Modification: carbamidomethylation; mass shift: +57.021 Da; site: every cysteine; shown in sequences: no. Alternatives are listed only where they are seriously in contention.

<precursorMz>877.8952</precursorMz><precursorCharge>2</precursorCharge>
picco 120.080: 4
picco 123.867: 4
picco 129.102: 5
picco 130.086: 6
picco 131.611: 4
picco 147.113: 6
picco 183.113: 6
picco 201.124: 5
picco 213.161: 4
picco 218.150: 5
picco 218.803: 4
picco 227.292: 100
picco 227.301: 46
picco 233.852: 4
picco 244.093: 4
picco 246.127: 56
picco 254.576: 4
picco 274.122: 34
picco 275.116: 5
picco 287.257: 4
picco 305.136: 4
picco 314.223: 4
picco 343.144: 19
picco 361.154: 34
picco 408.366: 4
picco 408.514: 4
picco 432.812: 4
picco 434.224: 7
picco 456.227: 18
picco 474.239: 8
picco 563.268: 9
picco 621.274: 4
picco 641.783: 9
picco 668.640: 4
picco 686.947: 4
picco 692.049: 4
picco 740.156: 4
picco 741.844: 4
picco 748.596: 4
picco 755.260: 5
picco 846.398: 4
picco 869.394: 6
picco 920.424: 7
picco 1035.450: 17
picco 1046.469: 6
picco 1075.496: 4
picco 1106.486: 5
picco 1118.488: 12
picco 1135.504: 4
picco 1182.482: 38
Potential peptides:
1. CLSLVM[Oxidation]DDEIESEAK (very strong, 99%)
Modifications: oxidation on M6
Elemental formula: C71H119N17O30S2
Calculated mass: 1753.7750 Da
Matched intensity: 51%
Bond coverage: 10 of 14
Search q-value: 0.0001
From protein: Nexilin (NEXN, Q0ZGT2)
Location: 224-238
Neutral mass: 1753.776 Da
Assigned peaks:
- a2+, 246.127
- y10+, 1182.482
- b3+, 361.154
- b2+, 274.122
- b3-H2O+, 343.144
- b4-H2O+, 456.227
- y9+, 1035.450
- y10-CH4SO+, 1118.488
- y5+, 563.268
- b4+, 474.239
- y8+, 920.424
- y4+, 434.224
- y1+, 147.113
- y1-NH3+, 130.086
- y2+, 218.150
- y2-NH3+, 201.124
- y1-H2O+, 129.102
- int(LV), 213.161

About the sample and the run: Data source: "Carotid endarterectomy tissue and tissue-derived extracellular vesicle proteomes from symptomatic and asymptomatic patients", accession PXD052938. Species: Homo sapiens. Enzyme used for proteolysis: trypsin. For these measurements the instrument was Orbitrap Exploris 480 and fragmentation was done by HCD.